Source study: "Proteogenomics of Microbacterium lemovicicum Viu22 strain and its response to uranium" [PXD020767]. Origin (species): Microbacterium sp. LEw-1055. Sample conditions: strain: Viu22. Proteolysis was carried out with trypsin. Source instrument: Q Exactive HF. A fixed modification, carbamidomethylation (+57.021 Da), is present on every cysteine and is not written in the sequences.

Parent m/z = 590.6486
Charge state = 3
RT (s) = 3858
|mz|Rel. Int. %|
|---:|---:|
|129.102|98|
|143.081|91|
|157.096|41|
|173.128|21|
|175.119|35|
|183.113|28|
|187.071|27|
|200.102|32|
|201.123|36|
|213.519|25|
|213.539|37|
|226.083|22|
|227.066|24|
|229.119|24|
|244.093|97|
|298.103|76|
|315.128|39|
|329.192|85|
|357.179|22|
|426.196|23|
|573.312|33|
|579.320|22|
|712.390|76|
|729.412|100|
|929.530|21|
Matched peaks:
ion	m/z
y1 +R	175.119
y3 +PG	329.192
y6 +PFR	729.412
y8 +TV	929.530
y10 2+ +EV	579.320
b2 +AA	143.081
y6-NH3	712.390
internal-DAG	244.093
internal-AQD	315.128
internal-AGVE	357.179
Leading candidate: AAQDAGVEVTVPFRPGR
Conf.: high, 90%
Lower-ranked matches: none
Mods: none
Calculated mass: 1768.9220 Da
Matched intensity: 52%
Bond coverage: 6 of 16
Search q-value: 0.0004
Neutral mass: 1768.924 Da